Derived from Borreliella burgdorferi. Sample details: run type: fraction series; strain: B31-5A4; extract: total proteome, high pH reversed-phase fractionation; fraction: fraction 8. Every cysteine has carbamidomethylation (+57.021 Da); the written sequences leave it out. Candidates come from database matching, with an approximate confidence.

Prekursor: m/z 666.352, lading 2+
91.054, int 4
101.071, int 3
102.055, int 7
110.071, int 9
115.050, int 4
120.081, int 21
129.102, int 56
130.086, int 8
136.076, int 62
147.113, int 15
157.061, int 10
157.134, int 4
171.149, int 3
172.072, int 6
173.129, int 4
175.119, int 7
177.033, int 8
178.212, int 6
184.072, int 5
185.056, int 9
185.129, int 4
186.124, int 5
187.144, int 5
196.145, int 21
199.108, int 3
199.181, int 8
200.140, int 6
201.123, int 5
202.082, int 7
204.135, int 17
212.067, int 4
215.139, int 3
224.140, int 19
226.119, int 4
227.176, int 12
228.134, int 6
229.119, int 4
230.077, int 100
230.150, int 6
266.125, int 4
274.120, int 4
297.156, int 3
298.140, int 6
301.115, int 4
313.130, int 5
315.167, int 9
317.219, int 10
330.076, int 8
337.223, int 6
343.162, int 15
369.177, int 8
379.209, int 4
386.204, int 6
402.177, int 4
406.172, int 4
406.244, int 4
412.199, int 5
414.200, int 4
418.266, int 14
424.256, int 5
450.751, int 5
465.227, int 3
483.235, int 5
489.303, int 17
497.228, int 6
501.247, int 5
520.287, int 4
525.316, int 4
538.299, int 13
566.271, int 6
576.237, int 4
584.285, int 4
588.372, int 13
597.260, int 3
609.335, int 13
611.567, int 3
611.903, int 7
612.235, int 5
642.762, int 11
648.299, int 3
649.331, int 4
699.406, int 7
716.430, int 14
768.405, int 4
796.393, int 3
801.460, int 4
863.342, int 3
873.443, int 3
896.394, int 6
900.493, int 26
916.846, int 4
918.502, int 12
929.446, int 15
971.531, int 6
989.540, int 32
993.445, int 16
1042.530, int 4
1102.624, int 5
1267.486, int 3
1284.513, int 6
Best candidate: NN[+0.9840]IAW[+15.9949]QVATLGK
Probability correct: 0.50
Alternatives: N[+0.9840]NIAW[+15.9949]QVATLGK 0.45
The fragments leave the site open.
Assignments under the best match:
| m/z | ion |
|---|---|
| 101.071 | immonium Q |
| 129.102 | y1-H2O |
| 130.086 | y1-NH3 |
| 147.113 | y1 |
| 186.124 | y2-H2O |
| 202.082 | a2 |
| 204.135 | y2 |
| 212.067 | b2-H2O |
| 230.077 | b2 |
| 315.167 | a3 |
| 317.219 | y3 |
| 343.162 | b3 |
| 386.204 | a4 |
| 402.177 | int(AW[+15.9949]Q) |
| 414.200 | b4 |
| 418.266 | y4 |
| 450.751 | y8-H2O++ |
| 489.303 | y5 |
| 501.247 | int(AW[+15.9949]QV) |
| 588.372 | y6 |
| 609.335 | y11++ |
| 699.406 | y7-NH3 |
| 716.430 | y7 |
| 900.493 | y8-H2O |
| 918.502 | y8 |
| 971.531 | y9-H2O |
| 989.540 | y9 |
| 1102.624 | y10 |